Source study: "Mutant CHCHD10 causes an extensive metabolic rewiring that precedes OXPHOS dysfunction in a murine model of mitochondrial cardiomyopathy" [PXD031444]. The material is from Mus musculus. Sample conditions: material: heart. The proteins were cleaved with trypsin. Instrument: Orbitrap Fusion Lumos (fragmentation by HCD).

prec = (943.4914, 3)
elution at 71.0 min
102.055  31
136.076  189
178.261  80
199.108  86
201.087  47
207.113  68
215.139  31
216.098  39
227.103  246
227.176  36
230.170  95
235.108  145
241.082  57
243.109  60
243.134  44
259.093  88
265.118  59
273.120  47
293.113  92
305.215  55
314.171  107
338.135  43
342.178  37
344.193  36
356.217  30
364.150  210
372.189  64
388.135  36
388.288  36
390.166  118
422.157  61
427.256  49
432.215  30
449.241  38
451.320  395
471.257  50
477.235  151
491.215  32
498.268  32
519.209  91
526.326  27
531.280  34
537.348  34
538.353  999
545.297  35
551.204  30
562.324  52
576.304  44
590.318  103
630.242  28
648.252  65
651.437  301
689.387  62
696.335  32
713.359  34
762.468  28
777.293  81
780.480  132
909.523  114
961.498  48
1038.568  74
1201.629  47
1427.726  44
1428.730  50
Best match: YAELLVSQGVVNQPEYEEEISK(tmtpro) (99%)
Modifications: a TMTpro tag on K22
Molecular formula: C120[13C]7H199N27[15N]2O43
Precursor error: +2.5 ppm
Matched intensity: 87%
Bonds covered: 14 of 21
From protein: 2-oxoglutarate dehydrogenase complex component E1 (Ogdh, Q60597)
Location: 540-561
Taxon: Mus musculus
Fragment assignments:
ion	m/z
y(1)	451.320
y(2)	538.353
y(3)	651.437
y(4)	780.480
y(5)	909.523
y(6)	1038.568
y(7)	1201.629
y(9)	1427.726
b(2)	235.108
b(3)	364.150
b(4)	477.235
b(5)	590.318
b(6)	689.387
b(9)	961.498
y(4)-H2O	762.468
a(2)	207.113
a(4)	449.241
a(5)	562.324
int PE-CO	199.108
int AE	201.087
int EL-CO	215.139
int SQ	216.098
int PE	227.103
int LL	227.176
int EE-H2O	241.082
int NQ	243.109
int EL	243.134
int EE	259.093
int EY-CO	265.118
int SQG	273.120
int EY	293.113
int AEL	314.171
int VNQ	342.178
int ELL	356.217
int VSQG	372.189
int EEE	388.135
int PEY	390.166
int EYE	422.157
int AELL	427.256
int PEYE	519.209
int PEYEE	648.252
int PEYEEE	777.293
imm(E)	102.055
imm(Y)	136.076
whole tag	305.215
y(9) M+1	1428.730